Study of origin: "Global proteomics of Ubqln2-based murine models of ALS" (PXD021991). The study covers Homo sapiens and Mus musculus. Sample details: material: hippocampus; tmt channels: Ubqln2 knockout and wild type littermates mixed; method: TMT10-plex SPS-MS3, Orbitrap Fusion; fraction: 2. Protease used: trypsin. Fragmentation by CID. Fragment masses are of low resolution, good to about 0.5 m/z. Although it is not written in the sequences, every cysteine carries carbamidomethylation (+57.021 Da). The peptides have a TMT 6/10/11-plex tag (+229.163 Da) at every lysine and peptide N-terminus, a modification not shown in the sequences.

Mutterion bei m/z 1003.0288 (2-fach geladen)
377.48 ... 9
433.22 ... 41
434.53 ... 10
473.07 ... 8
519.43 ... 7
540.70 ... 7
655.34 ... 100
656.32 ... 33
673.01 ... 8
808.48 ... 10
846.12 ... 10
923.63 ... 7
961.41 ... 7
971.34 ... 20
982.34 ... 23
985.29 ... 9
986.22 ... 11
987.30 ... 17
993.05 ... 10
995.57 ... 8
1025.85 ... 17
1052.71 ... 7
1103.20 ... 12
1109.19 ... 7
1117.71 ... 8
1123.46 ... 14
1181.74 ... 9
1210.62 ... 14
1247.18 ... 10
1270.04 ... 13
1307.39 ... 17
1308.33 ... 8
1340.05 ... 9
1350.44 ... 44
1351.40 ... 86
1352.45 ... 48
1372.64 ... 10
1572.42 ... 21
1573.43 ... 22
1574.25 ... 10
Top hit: FYDPMAGSVFLDGK (90%)
Modified residues: only the fixed ones; Calculated monoisotopic mass: 2004.0432 Da; Cleavages seen: 4 of 13; Precursor neutral mass: 2004.043 Da; Order not fixed by the main ion series: Y2-D3, P4-V9, F10-D12, G13-K14
Ions assigned: 377.48 [b1], 433.22 [y2], 655.34 [b3], 656.32 [b3 13C], 808.48 [y5], 1350.44 [y11]